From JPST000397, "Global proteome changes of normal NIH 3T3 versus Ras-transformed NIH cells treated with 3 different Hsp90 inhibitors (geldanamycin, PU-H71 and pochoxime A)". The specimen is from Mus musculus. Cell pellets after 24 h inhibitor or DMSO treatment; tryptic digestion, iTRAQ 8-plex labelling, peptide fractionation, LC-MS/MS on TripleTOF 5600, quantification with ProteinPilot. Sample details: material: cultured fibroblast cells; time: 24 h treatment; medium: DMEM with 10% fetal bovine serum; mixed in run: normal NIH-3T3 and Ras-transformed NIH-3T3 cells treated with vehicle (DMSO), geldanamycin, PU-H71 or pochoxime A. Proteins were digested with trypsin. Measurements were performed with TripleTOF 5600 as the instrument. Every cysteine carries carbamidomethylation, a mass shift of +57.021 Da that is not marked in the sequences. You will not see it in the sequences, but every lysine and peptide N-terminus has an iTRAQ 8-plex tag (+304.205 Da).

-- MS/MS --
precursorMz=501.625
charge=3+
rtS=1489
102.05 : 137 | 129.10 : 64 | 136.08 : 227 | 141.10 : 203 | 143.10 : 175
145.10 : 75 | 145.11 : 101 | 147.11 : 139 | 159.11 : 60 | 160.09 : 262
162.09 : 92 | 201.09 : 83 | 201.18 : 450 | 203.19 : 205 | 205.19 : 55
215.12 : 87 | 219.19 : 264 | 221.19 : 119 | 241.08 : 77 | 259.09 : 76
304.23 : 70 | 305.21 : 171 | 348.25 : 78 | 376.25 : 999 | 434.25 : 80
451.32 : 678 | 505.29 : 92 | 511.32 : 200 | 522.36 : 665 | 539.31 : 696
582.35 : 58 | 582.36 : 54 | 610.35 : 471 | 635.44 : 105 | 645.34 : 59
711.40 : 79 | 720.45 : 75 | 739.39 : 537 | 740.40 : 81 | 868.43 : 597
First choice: AYAEELAK 99%
Mods: only the fixed ones
Bond coverage: 7 of 7
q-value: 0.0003
Measured neutral mass: 1501.853 Da
Fragment matches: 102.05 -> immonium E; 136.08 -> immonium Y; 201.09 -> internal AE; 305.21 -> intact tag; 348.25 -> a1; 376.25 -> b1; 451.32 -> y1; 511.32 -> a2; 522.36 -> y2; 539.31 -> b2; 610.35 -> b3; 635.44 -> y3; 711.40 -> a4; 739.39 -> b4; 868.43 -> b5